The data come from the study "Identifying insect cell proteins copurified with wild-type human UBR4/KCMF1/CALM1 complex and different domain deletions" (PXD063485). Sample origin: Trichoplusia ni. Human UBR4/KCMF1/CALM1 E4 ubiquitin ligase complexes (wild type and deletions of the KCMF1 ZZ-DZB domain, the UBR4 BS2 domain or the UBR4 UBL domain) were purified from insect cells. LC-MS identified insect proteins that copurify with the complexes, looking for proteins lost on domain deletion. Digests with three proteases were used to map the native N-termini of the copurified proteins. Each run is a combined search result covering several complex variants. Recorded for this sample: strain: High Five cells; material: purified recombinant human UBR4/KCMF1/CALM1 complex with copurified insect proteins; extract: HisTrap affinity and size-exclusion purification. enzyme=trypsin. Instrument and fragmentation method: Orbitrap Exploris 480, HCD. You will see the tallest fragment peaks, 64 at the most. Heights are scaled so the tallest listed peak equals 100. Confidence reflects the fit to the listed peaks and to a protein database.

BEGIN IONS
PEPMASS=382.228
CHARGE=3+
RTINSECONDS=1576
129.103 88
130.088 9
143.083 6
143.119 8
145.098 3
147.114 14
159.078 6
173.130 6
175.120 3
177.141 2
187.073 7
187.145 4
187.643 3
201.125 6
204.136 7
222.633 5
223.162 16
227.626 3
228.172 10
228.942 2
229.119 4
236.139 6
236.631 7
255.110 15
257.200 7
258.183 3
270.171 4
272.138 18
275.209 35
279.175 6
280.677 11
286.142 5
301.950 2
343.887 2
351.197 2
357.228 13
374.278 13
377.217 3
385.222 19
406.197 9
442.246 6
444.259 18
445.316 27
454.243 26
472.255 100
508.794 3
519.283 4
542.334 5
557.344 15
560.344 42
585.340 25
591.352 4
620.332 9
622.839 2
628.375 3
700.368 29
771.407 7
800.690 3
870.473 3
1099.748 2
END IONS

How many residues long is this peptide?
The peptide has 10 residues.

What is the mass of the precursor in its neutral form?
Neutral mass: 1143.662 Da; formula: (m/z − 1.00728) × 3.

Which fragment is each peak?
y1 +K 147.114; y2 +K 275.209; y3 +V 374.278; y3++ 187.643; y4 +A 445.316; y4++ 223.162; y5 +D 560.344; y5++ 280.677; y9+++ 343.887; b2 +DR 272.138; b3 +L 385.222; b4 +S 472.255; b4++ 236.631; b5 +L 585.340; b6 +D 700.368; b7 +A 771.407; b8 +V 870.473; y1-H2O 129.103; y1-NH3 130.088; y2-H2O 257.200; y2-NH3 258.183; y5-H2O 542.334; b2-NH3 255.110; b4-H2O 454.243; b4-H2O++ 227.626; a3 357.228; a4 444.259; a5 557.344; DA-CO internal 159.078; LS-CO internal 173.130; DA internal 187.073; LS internal 201.125; VK internal 228.172; LD internal 229.119; DAV internal 286.142

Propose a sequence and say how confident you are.
* DRLSLDAVKK | 99%